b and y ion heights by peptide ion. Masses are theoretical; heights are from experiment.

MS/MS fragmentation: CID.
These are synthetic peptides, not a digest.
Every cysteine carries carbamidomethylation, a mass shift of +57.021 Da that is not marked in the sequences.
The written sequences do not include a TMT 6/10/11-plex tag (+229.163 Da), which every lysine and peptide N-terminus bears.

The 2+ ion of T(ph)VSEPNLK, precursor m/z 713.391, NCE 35
376.28	21	y1
411.18	20	b1
458.77	3	y6^2
489.36	8	y2
510.25	9	b2
597.28	4	b3
603.40	3	y3
700.46	100	y4
726.33	25	b4
823.38	2	b5
829.50	16	y5
916.53	33	y6
937.42	3	b6
1015.60	34	y7
1050.51	7	b7

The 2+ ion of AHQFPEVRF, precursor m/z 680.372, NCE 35
275.65	2	y4^2
301.21	17	b1
322.19	3	y2
357.20	4	b4^2
405.73	1	b5^2
421.26	92	y3
438.27	18	b2
461.74	1	y7^2
470.25	12	b6^2
519.78	6	b7^2
530.27	5	y8^2
550.30	19	y4
566.32	35	b3
597.83	32	b8^2
647.35	32	y5
713.39	48	b4
794.42	25	y6
810.45	3	b5
922.48	20	y7
939.49	100	b6
1038.56	6	b7
1059.54	29	y8

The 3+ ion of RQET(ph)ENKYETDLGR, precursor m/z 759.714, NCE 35
345.22	2	y3
712.87	5	b7^2
727.38	100	y10^2
966.96	4	b11^2

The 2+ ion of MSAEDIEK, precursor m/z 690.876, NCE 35
361.21	16	b1
376.28	30	y1
448.24	11	b2
505.32	16	y2
519.28	9	b3
618.40	86	y3
648.32	22	b4
733.43	21	y4
763.35	100	b5
862.47	14	y5
876.43	14	b6
933.51	13	y6
1005.48	29	b7
1020.54	38	y7

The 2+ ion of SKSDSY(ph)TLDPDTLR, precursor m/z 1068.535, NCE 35
389.25	16	y3
587.26	2	y9^2
601.33	100	y5
674.46	3	b2
716.36	6	y6
761.49	2	b3
768.37	2	b9^2
829.44	2	y7
874.41	11	b11^2
876.52	24	b4
910.44	2	y13^2
930.49	3	y8
963.55	2	b5
981.48	4	b13^2
1260.55	13	y10
1307.63	1	b7
1375.58	2	y11
1420.71	3	b8
1462.61	2	y12
1535.74	86	b9
1747.82	5	b11

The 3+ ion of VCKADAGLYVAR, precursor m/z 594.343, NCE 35
175.12	1	y1
329.24	4	b1
423.77	4	b3^2
459.29	4	b4^2
468.25	4	y9^2
508.29	2	y4
516.80	100	b5^2
552.32	5	b6^2
580.83	8	b7^2
621.37	1	y5
637.37	14	b8^2
646.88	2	y10^2
678.39	3	y6
718.90	19	b9^2
726.90	16	y11^2
749.43	41	y7
768.44	16	b10^2
803.96	18	b11^2
864.46	2	y8
935.49	1	y9

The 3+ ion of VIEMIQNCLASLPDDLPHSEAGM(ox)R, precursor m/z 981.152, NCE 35
329.24	2	b1
379.18	1	y3
402.18	4	y7^2
442.32	8	b2
450.21	10	y4
507.25	5	y9^2
564.76	10	y10^2
571.37	13	b3
579.26	3	y5
666.29	17	y6
670.80	37	y12^2
702.41	31	b4
727.34	11	y13^2
770.86	8	y14^2
803.35	5	y7
806.38	4	y15^2
815.49	50	b5
862.92	2	y16^2
900.40	46	y8
943.55	31	b6
1013.48	9	y9
1057.59	13	b7
1128.51	7	y10
1138.58	6	b18^2
1182.10	4	b19^2
1186.05	1	y21^2
1217.62	8	b8
1243.54	4	y11
1246.62	8	b20^2
1250.57	2	y22^2
1282.14	7	b21^2
1307.11	2	y23^2
1310.65	1	b22^2
1330.71	7	b9
1340.59	100	y12
1384.17	4	b23^2
1401.74	12	b10
1453.67	5	y13
1488.78	6	b11
1540.71	9	y14
1601.86	3	b12
1611.74	4	y15
1813.94	2	b14
1928.97	3	b15

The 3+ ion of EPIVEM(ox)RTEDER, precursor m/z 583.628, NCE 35
175.12	3	y1
304.16	40	y2
359.21	7	b1
476.71	17	y7^2
550.80	7	b7^2
569.35	7	b3
649.28	3	y5
665.85	3	b9^2
668.42	3	b4
695.84	7	y11^2
723.36	100	b10^2
787.88	27	b11^2
797.46	27	b5

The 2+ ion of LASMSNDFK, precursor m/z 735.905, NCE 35
343.25	15	b1
376.28	9	y1
414.29	14	b2
501.32	13	b3
523.34	100	y2
632.36	11	b4
638.37	5	y3
719.40	6	b5
752.41	5	y4
833.44	3	b6
839.45	18	y5
948.47	87	b7
970.49	9	y6
1057.52	19	y7
1095.53	6	b8
1128.56	28	y8

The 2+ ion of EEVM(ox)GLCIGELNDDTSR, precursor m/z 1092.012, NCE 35
363.20	50	y3
478.23	75	y4
488.26	75	b2
587.32	50	b3
820.38	50	y7
904.46	50	b6
1006.44	100	y9
1064.50	25	b7
1119.53	25	y10
1177.58	25	b8
1279.56	50	y11
1363.64	25	b10
1449.66	50	y13
1705.80	25	b13
1820.82	25	b14